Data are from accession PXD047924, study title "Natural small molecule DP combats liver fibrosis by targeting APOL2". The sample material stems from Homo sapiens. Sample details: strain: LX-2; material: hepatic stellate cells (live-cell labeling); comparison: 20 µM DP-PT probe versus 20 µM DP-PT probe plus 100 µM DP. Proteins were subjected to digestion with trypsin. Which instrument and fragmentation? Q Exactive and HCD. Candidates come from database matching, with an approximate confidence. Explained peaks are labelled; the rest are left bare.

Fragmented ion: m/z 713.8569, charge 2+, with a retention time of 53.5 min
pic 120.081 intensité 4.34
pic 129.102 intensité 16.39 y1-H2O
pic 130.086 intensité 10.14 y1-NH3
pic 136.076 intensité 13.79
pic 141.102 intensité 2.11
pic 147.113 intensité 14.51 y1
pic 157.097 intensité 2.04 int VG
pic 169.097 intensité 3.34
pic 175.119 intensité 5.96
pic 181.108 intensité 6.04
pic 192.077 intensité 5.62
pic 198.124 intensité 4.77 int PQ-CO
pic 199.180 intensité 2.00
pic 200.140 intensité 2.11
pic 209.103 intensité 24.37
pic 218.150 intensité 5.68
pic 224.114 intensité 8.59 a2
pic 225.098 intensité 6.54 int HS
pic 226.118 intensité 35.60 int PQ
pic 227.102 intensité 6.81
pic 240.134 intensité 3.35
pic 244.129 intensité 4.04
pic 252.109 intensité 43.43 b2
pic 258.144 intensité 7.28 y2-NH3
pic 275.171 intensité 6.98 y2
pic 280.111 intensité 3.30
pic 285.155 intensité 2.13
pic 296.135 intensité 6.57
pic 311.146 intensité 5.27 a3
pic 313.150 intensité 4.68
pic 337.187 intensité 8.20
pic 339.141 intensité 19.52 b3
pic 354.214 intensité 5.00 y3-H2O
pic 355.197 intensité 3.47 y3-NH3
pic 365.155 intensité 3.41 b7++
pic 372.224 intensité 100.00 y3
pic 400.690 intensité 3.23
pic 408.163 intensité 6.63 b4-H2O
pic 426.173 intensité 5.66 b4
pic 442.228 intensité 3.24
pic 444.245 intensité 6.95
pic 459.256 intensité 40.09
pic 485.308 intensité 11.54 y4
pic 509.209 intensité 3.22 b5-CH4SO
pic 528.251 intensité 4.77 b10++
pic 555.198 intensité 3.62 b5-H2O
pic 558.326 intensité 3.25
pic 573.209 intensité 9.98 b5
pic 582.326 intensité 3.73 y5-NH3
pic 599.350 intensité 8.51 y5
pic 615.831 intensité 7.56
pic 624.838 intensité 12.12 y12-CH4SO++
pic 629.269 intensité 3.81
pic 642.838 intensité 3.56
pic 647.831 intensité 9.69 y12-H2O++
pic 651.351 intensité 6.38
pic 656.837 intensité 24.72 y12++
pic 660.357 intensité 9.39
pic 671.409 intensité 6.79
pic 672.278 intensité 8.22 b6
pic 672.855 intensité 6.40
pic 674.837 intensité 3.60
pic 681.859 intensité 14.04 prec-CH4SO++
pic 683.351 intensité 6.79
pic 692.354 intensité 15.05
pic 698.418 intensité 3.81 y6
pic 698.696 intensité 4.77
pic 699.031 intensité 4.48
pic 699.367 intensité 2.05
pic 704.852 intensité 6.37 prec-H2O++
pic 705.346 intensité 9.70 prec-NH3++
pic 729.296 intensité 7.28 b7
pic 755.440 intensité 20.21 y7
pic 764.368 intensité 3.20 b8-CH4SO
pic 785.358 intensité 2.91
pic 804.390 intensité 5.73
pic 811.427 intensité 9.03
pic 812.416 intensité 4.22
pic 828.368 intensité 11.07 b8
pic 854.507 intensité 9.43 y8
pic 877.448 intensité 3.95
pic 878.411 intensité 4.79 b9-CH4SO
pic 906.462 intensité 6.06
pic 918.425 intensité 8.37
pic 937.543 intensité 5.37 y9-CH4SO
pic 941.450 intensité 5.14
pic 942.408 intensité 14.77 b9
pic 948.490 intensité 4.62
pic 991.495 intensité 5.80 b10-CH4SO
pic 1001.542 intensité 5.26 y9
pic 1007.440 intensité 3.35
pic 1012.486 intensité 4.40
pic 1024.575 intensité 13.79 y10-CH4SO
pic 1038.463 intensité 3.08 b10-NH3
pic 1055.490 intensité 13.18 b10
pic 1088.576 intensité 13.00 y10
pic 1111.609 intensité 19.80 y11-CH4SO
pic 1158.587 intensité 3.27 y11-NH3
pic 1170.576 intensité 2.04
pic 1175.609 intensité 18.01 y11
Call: [Carbamyl]-AHSSM[Oxidation]VGVNLPQK
Posterior probability: 85%
Competing matches: anything else (15%)
PTMs: carbamylation on the N-terminus and oxidation on M5 | Protein: Phosphoglycerate kinase 1 (PGK1, P00558)